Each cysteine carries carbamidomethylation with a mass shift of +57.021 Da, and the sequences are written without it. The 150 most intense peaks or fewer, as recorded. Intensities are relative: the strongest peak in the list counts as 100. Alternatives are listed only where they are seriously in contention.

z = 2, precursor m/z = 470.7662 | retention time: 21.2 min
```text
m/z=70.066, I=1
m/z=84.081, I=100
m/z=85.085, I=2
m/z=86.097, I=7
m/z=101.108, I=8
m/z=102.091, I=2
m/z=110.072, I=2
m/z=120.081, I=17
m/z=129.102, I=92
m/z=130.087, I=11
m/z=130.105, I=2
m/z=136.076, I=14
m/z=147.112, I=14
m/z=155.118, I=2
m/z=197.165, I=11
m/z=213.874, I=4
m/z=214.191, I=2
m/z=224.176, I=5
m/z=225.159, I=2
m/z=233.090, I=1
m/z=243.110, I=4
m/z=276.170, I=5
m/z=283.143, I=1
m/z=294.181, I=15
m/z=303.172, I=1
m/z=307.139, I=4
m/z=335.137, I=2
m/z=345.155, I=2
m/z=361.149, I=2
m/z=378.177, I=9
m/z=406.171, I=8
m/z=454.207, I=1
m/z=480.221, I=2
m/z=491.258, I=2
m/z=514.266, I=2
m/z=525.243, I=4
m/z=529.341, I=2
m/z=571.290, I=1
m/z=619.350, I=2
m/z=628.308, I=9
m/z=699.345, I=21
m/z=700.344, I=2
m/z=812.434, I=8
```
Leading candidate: KLAGGGYFK
Est. probability: 99%
PTMs: none | Monoisotopic mass: 939.5178 Da | Error: +0.0 ppm | Intensity explained: 84% | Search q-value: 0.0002 | Neutral mass: 939.518 Da | Order taken from the database: G6-Y7
Identified fragments: imm K-NH3 (84.081) | imm K-NH3 iso1 (85.085) | imm L/I (86.097) | a1 (101.108) | imm F (120.081) | y1-H2O (129.102) | y1-NH3 (130.087) | y1-H2O iso1 (130.105) | imm Y (136.076) | y1 (147.112) | a2 (214.191) | b2-H2O (224.176) | b2-NH3 (225.159) | int. AGGG (243.110) | y2-H2O (276.170) | y2 (294.181) | int. GGGY (335.137) | y4 (514.266) | y5 (571.290) | y6 (628.308) | y7 (699.345) | y7 iso1 (700.344) | y8 (812.434)

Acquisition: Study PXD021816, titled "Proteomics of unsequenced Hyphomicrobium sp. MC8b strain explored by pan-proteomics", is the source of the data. Taxonomy: Hyphomicrobium sp. MC8b. Differential label-free shotgun proteomics of the unsequenced dichloromethane-degrading bacterium Hyphomicrobium sp. MC8b grown with dichloromethane or methanol as sole carbon source (five biological replicates each in the study), searched against a pan-proteome database of 13 Hyphomicrobium genomes. The aim was to identify proteins needed for dichloromethane degradation, notably the DcmA dehalogenase. Recorded for this sample: strain: MC8b; material: cells; medium: mineral minimal medium; time: exponential phase; genome: PRJEB40967. Cleavage enzyme: trypsin. Measured on Q Exactive HF.